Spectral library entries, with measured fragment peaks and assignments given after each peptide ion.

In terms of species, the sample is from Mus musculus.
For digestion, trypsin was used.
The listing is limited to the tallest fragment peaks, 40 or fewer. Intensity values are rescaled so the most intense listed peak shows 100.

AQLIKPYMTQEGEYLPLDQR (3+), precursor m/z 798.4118
<pre>
(101.071, 7) [Imm-Q]
(102.055, 6) [Imm-E]
(110.072, 8)
(120.081, 7)
(129.102, 22)
(136.076, 26) [Imm-Y]
(147.113, 6)
(175.119, 12) [y1]
(183.077, 14) [b2-NH3]
(183.149, 5)
(187.071, 5) [int EG]
(200.103, 49) [b2]
(230.113, 7) [int TQ]
(303.177, 58) [y2]
(313.187, 32) [b3]
(314.674, 14) [y5^2]
(353.181, 7)
(418.205, 6) [y3]
(426.271, 10) [b4]
(496.263, 7)
(509.273, 7)
(520.258, 5) [int KPYM]
(603.281, 5)
(611.318, 6) [y5-NH3]
(621.295, 6)
(628.341, 100) [y5]
(697.334, 7)
(741.426, 25) [y6]
(749.359, 5)
(810.422, 7)
(904.488, 27) [y7]
(945.524, 8) [b8]
(972.473, 6)
(973.476, 10)
(974.478, 11)
(975.511, 5)
(1033.530, 7) [y8]
(1046.571, 5) [b9]
(1090.551, 27) [y9]
(1219.599, 10) [y10]
</pre>
Confidence in the match: almost certain